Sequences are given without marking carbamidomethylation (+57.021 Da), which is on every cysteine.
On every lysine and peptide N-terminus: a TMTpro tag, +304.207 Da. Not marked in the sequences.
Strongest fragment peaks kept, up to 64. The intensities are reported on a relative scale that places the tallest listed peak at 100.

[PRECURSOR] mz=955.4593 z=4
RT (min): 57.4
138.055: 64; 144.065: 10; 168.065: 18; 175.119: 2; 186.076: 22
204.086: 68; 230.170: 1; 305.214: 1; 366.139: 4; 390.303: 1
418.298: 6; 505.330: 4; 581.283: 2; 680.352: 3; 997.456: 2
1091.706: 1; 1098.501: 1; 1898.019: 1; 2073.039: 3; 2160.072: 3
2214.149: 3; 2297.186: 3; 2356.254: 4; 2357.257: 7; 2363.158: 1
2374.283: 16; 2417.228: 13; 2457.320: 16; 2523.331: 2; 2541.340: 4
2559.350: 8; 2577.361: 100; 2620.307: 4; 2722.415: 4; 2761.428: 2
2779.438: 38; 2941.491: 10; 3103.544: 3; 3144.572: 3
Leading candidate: ISPGKNATGMEVGWYR carrying about 1445 Da of N-glycan of unsettled composition
Estimated probability: 90%
Measured neutral mass: 3817.808 Da
Fragment annotation:
138.055: 64 = oxonium HexNAc fragment; 144.065: 10 = oxonium HexNAc fragment; 168.065: 18 = oxonium HexNAc-2H2O; 175.119: 2 = y1; 186.076: 22 = oxonium HexNAc-H2O
204.086: 68 = oxonium HexNAc; 230.170: 1 = unassigned; 305.214: 1 = whole tag; 366.139: 4 = oxonium HexHexNAc; 390.303: 1 = a1
418.298: 6 = b1; 505.330: 4 = b2; 581.283: 2 = y4; 680.352: 3 = y5; 997.456: 2 = y8
1091.706: 1 = b5; 1098.501: 1 = y9; 1898.019: 1 = unassigned; 2073.039: 3 = unassigned; 2160.072: 3 = unassigned
2214.149: 3 = unassigned; 2297.186: 3 = unassigned; 2356.254: 4 = unassigned; 2357.257: 7 = unassigned; 2363.158: 1 = unassigned
2374.283: 16 = Y0; 2417.228: 13 = unassigned; 2457.320: 16 = unassigned; 2523.331: 2 = unassigned; 2541.340: 4 = unassigned
2559.350: 8 = unassigned; 2577.361: 100 = Y1; 2620.307: 4 = unassigned; 2722.415: 4 = unassigned; 2761.428: 2 = unassigned
2779.438: 38 = unassigned; 2941.491: 10 = unassigned; 3103.544: 3 = unassigned; 3144.572: 3 = unassigned

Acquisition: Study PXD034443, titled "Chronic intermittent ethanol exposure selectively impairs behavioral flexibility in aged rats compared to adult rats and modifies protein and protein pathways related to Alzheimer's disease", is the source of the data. Origin (species): Rattus norvegicus. Sample details: material: hippocampus; time: aged (70 weeks old at start); tmt mix: ethanol gavage and water gavage rats; fraction: 11. Digestion: trypsin. Spectra from Q Exactive HF.